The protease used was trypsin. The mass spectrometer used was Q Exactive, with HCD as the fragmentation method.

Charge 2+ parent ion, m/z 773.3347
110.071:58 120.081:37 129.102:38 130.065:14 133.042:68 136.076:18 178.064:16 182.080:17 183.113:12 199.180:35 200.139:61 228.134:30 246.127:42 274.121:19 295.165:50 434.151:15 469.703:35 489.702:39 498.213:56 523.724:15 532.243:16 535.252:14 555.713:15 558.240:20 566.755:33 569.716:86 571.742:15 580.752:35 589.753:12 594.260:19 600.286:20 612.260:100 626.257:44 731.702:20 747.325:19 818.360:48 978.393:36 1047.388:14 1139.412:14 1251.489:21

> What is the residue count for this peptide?
The peptide is 11 residues long.

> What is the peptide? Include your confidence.
  HGK[GG]YM[Oxidation]AC[Carbamidomethyl]C[Carbamidomethyl]LLY: confident

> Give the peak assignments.
182.080: y1
295.165: y2
600.286: b4
747.325: b5
818.360: b6
978.393: b7
489.702: b7^2+
569.716: b8^2+
1251.489: b9
626.257: b9^2+
434.151: int. C[Carbamidomethyl]C[Carbamidomethyl]L
110.071: imm(H)
133.042: imm(C(cam))
136.076: imm(Y)